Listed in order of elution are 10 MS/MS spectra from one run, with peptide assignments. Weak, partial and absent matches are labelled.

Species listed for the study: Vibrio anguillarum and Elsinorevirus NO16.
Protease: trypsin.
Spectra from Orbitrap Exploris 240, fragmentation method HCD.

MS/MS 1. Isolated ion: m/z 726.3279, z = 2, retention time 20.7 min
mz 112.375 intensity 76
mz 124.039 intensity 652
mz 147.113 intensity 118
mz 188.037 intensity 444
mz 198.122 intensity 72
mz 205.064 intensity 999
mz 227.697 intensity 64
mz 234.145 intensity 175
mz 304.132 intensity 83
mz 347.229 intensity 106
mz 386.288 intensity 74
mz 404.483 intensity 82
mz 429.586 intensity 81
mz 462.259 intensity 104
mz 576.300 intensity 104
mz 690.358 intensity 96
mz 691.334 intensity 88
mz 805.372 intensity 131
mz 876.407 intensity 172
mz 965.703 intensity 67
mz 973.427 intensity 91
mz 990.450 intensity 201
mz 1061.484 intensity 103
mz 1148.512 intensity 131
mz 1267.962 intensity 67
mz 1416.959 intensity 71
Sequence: GM(ox)VSANANN(deam)NDLSK (prob. 75%); or GM(ox)VSANAN(deam)NNDLSK (prob. 10%); or GM(ox)VSANANNN(deam)DLSK (prob. 10%)
Ions assigned for the first candidate: 147.113 y1+ | 205.064 b2+ | 234.145 y2+ | 304.132 b3+ | 347.229 y3+ | 462.259 y4+ | 576.300 y5+ | 691.334 y6+ | 805.372 y7+ | 876.407 y8+ | 973.427 y9-NH3+ | 990.450 y9+ | 1061.484 y10+ | 1148.512 y11+

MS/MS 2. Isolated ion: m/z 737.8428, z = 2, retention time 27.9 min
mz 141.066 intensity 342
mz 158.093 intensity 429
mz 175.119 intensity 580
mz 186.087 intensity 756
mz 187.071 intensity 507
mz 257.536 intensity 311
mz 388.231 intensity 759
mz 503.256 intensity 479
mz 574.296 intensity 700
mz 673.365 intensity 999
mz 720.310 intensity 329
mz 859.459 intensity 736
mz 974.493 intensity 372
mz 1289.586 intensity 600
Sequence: NAGEEDSVVAN(deam)NVR (prob. 95%)
Elemental formula: C58H95N19O26
Intensity explained: 88%
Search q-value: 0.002
From protein: Chaperonin GroEL (groL, A0ABD4KMS5)
Ions assigned: 158.093 a2+ | 175.119 y1+ | 186.087 b2+ | 187.071 int GE | 388.231 y3+ | 503.256 y4+ | 574.296 y5+ | 673.365 y6+ | 859.459 y8+ | 974.493 y9+ | 1289.586 y12+

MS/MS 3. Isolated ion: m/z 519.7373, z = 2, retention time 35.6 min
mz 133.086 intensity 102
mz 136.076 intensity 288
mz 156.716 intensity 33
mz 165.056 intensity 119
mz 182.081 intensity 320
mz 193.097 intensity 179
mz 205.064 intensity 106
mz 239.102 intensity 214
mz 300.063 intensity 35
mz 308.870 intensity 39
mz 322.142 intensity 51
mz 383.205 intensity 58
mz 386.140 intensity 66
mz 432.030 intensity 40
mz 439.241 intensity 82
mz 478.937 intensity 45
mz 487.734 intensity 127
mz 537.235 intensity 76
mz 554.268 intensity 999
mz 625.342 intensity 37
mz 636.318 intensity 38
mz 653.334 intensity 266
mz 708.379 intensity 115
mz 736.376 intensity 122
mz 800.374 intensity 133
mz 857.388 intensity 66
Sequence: RGPQDVM(ox)GY (prob. 99%)
Elemental formula: C43H67N13O15S
Intensity explained: 80%
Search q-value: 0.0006
Ions assigned: 136.076 immonium Y | 182.081 y1+ | 205.064 int M(ox)G | 239.102 y2+ | 322.142 y3-CH4SO+ | 386.140 y3+ | 439.241 b4+ | 487.734 prec-CH4SO++ | 537.235 b5-NH3+ | 554.268 b5+ | 625.342 a6+ | 636.318 b6-NH3+ | 653.334 b6+ | 736.376 b7-CH4SO+ | 800.374 b7+ | 857.388 b8+

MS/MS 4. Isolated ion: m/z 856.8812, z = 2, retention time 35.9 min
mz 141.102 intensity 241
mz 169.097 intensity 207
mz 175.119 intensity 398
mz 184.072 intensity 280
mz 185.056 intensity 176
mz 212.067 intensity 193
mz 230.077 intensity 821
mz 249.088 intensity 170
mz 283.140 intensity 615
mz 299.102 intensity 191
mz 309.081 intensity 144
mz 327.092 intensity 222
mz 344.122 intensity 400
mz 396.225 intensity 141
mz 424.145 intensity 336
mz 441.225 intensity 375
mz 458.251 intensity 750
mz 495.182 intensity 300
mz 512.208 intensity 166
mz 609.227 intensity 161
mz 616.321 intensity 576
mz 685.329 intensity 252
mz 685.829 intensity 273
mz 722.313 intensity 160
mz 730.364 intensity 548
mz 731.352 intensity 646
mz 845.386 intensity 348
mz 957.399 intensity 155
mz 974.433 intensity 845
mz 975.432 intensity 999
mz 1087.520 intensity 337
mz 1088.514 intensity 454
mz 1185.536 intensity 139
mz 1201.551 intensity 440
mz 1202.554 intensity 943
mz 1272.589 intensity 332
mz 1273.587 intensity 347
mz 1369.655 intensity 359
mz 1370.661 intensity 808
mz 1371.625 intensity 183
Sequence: NN(deam)NPANIEDNGTPWR (prob. 80%); or N(deam)NNPANIEDNGTPWR (prob. 15%)
From protein: Structural protein (EAY07_15815, A0AAW4AQF6)
Ions assigned for the first candidate: 141.102 int PA-CO | 169.097 int PA | 175.119 y1+ | 212.067 b2-H2O+ | 230.077 b2+ | 283.140 int NPA | 327.092 b3-NH3+ | 344.122 b3+ | 396.225 int PANI | 424.145 b4-NH3+ | 441.225 y3-NH3+ | 458.251 y3+ | 495.182 b5-NH3+ | 512.208 b5+ | 609.227 b6-NH3+ | 616.321 y5+ | 685.329 y12++ | 685.829 y12++ isotope | 722.313 b7-NH3+ | 730.364 y6+ | 845.386 y7+ | 957.399 y8-NH3+ | 974.433 y8+ | 975.432 y8+ isotope | 1087.520 y9+ | 1088.514 y9+ isotope | 1201.551 y10+ | 1272.589 y11+ | 1273.587 y11+ isotope | 1369.655 y12+

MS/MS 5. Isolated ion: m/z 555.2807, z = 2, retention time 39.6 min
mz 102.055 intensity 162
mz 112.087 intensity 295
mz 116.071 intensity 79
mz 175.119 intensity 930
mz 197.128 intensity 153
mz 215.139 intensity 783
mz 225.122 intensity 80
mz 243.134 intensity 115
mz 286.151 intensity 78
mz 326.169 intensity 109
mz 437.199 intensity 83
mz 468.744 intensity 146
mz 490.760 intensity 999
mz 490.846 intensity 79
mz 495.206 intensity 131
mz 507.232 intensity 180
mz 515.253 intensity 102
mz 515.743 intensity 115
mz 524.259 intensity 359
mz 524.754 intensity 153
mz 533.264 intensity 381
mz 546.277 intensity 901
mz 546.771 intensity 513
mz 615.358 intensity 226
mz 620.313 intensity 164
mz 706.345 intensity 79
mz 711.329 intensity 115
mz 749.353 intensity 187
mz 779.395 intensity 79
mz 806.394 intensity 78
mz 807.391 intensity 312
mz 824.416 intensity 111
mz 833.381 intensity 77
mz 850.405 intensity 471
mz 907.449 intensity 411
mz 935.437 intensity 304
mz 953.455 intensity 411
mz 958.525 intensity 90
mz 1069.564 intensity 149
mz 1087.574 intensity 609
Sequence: ELTELAQQR with a sodium ion in place of a proton (+21.982 Da) (unlocalised) (prob. 90%)
Ions assigned: 102.055 a1+ | 112.087 immonium R-NH3 | 175.119 y1+ | 215.139 a2+ | 225.122 b2-H2O+ | 243.134 b2+ | 286.151 y2-NH3+ | 326.169 b3-H2O+ | 437.199 int TE(na)LA | 490.760 y8++ | 495.206 b4+ | 546.277 prec-H2O++ | 546.771 prec-NH3++ | 615.358 y5+ | 749.353 y6-NH3+ | 779.395 a7+ | 807.391 b7+ | 850.405 y7-NH3+ | 907.449 a8+ | 935.437 b8+

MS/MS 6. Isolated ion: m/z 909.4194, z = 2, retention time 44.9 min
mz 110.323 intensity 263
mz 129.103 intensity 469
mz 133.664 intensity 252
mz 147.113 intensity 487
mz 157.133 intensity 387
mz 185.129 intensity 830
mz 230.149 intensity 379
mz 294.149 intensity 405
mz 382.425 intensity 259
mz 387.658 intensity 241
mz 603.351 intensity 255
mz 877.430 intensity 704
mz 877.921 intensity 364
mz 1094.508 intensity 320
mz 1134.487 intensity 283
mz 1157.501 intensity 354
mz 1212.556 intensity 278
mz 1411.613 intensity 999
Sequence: ALVNAQSATTDAMDIM(ox)K and a sodium ion in place of a proton (+21.982 Da), position not fixed by the fragments (prob. 25%); or ALVNAQSATTDAM(ox)DIMK and a sodium ion in place of a proton (+21.982 Da), position not fixed by the fragments (prob. 15%); or none of these (prob. 60%)
Ions assigned for the first candidate: 129.103 y1-H2O+ | 147.113 y1+ | 157.133 a2+ | 185.129 b2+ | 230.149 y2-CH4SO+ | 294.149 y2+ | 877.430 prec-CH4SO++ | 1094.508 b11+ | 1134.487 y10+ | 1411.613 b14+

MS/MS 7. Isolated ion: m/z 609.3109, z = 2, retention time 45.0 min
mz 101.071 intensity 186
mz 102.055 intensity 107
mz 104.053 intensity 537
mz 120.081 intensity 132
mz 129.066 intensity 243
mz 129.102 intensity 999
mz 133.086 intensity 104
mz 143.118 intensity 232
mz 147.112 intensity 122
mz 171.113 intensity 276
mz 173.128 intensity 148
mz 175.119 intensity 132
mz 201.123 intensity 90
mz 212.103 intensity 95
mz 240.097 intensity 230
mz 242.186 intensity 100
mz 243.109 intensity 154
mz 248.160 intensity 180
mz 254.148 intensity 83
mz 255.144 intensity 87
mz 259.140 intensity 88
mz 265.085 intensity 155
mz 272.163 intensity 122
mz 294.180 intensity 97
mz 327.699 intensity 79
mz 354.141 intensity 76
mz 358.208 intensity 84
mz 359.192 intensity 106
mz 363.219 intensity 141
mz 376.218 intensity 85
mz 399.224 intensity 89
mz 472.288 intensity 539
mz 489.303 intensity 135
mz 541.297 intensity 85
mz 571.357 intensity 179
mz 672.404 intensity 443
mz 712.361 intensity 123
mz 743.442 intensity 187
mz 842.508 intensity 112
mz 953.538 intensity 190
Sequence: LKPTLSAAGNMD (prob. 35%); or none of these (prob. 65%)
Ions assigned: 104.053 immonium M | 242.186 b2+ | 265.085 y2+ | 953.538 b10+

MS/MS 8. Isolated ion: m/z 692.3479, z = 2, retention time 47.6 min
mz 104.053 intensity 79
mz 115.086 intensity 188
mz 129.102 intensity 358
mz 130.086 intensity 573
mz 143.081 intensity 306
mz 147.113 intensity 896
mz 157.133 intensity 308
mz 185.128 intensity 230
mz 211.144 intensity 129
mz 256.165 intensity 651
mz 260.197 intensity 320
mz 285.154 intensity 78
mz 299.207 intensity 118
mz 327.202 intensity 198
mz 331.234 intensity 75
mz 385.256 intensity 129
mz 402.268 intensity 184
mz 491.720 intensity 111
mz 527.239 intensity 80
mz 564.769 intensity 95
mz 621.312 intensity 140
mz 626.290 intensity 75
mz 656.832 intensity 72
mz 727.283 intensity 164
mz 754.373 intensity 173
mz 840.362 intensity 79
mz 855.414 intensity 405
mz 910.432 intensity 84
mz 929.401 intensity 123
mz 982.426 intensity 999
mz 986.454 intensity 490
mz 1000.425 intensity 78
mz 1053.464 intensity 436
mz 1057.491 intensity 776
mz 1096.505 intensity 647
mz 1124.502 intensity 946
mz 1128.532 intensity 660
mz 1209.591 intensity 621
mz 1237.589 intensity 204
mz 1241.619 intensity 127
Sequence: AALAAMTGASDAAIK, carrying a sodium ion in place of a proton (+21.982 Da) at an undetermined site (prob. 90%)
Ions assigned: 104.053 immonium M | 115.086 a2+ | 129.102 y1-H2O+ | 130.086 y1-NH3+ | 143.081 b2+ | 147.113 y1+ | 157.133 int AL-CO | 185.128 int AL | 256.165 b3+ | 260.197 y2+ | 299.207 a4+ | 327.202 b4+ | 331.234 y3+ | 402.268 y4+ | 564.769 y12++ | 621.312 y13++ | 656.832 y14++ | 754.373 y8+ | 855.414 y9+ | 982.426 b11+ | 986.454 y10+ | 1053.464 b12+ | 1057.491 y11+ | 1096.505 a13+ | 1124.502 b13+ | 1128.532 y12+ | 1209.591 a14+ | 1237.589 b14+ | 1241.619 y13+

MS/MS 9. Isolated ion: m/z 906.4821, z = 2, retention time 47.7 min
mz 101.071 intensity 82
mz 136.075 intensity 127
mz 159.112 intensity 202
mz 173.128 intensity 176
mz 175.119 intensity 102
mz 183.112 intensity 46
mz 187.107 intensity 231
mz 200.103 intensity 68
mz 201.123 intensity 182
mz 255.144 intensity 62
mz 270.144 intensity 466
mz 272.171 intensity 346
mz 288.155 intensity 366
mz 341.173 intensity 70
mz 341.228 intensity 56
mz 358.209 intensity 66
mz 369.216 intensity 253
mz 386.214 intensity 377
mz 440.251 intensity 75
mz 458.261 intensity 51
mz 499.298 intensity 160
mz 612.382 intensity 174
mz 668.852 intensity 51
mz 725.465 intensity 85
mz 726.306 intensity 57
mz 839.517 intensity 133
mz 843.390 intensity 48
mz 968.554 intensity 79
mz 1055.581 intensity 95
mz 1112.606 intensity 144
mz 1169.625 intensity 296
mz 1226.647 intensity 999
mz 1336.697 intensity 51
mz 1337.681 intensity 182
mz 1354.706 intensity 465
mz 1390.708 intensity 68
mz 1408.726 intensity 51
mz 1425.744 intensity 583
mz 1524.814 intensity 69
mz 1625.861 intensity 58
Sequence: SVTVAQGGGSENLLINPR (prob. 99%)
Elemental formula: C76H130N24O27
Intensity explained: 91%
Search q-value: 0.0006
Ions assigned: 101.071 immonium Q | 159.112 a2+ | 173.128 int VT-CO | 175.119 y1+ | 183.112 int VT-H2O | 187.107 b2+ | 200.103 int AQ | 201.123 int VT | 255.144 y2-NH3+ | 270.144 b3-H2O+ | 272.171 y2+ | 288.155 b3+ | 369.216 b4-H2O+ | 386.214 y3+ | 440.251 b5-H2O+ | 458.261 b5+ | 499.298 y4+ | 612.382 y5+ | 668.852 y13-H2O++ | 725.465 y6+ | 968.554 y8+ | 1055.581 y9+ | 1112.606 y10+ | 1169.625 y11+ | 1226.647 y12+ | 1336.697 y13-H2O+ | 1337.681 y13-NH3+ | 1354.706 y13+ | 1425.744 y14+ | 1524.814 y15+ | 1625.861 y16+

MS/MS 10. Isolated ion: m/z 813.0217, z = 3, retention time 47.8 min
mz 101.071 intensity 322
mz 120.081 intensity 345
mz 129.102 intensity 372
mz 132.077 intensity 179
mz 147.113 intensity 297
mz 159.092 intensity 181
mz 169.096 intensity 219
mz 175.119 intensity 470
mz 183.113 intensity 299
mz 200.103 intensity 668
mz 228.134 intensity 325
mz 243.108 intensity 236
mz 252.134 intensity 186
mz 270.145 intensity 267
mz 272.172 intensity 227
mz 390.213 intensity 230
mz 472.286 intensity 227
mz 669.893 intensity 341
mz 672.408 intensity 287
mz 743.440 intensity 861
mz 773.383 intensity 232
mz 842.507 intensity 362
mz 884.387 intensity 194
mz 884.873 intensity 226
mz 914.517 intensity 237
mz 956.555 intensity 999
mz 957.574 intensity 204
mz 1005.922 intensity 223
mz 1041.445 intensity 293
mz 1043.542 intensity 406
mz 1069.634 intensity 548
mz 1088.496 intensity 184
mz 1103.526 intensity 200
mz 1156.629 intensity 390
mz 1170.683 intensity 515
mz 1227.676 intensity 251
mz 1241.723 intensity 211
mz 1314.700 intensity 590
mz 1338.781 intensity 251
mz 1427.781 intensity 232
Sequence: INQANESAGVLAAGQYFC(cam)DGWK and a calcium ion in place of two protons (+37.947 Da), position not fixed by the fragments (prob. 35%); or none of these (prob. 65%)
Ions assigned: 101.071 immonium Q | 120.081 immonium F | 129.102 y1-H2O+ | 147.113 y1+ | 159.092 immonium W | 228.134 b2+ | 390.213 y3+ | 884.387 y16++ | 1005.922 y18++ | 1041.445 y19++